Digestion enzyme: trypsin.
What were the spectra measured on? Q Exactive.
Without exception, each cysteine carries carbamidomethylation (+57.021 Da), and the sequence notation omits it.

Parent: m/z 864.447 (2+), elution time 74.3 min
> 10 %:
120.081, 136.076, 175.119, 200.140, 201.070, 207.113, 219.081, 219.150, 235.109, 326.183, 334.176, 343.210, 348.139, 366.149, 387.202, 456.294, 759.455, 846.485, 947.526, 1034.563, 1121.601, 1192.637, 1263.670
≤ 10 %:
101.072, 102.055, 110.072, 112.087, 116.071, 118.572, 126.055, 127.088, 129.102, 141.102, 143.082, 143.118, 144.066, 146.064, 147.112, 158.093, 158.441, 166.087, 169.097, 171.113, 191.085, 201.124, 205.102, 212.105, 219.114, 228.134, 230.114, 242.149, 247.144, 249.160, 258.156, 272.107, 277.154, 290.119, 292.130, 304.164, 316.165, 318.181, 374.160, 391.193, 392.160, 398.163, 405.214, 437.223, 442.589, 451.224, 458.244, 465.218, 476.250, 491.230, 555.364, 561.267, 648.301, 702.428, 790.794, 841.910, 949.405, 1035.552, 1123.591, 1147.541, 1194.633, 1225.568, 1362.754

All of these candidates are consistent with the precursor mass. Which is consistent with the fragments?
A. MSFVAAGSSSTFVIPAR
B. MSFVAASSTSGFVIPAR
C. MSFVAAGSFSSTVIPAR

Answer B: MSFVAASSTSGFVIPAR. Matched b and y ions stand at 12 for A, 16 for B and 11 for C.

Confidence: 99%
Peak identities: 112.087 is Imm-R-NH3; 120.081 is Imm-F; 141.102 is PA-CO internal; 143.082 is AA internal; 143.118 is VA-CO internal; 158.093 is y(1)-NH3; 169.097 is PA internal; 171.113 is VA internal; 175.119 is y(1); 191.085 is a(2); 201.070 is b(2)-H2O; 207.113 is SF-CO internal; 212.105 is AAS-H2O internal; 219.081 is b(2); 219.150 is FV-CO internal; 230.114 is AAS internal; 235.109 is SF internal; 242.149 is VAA internal; 247.144 is FV internal; 292.130 is SGF internal; 304.164 is GFV internal; 316.165 is SFV-H2O internal; 318.181 is FVA internal; 326.183 is y(3)-NH3; 334.176 is SFV internal; 343.210 is y(3); 348.139 is b(3)-H2O; 366.149 is b(3); 405.214 is SFVA internal; 437.223 is a(4); 456.294 is y(4); 465.218 is b(4); 555.364 is y(5); 702.428 is y(6); 759.455 is y(7); 846.485 is y(8); 947.526 is y(9); 1034.563 is y(10); 1121.601 is y(11); 1192.637 is y(12); 1263.670 is y(13); 1362.754 is y(14)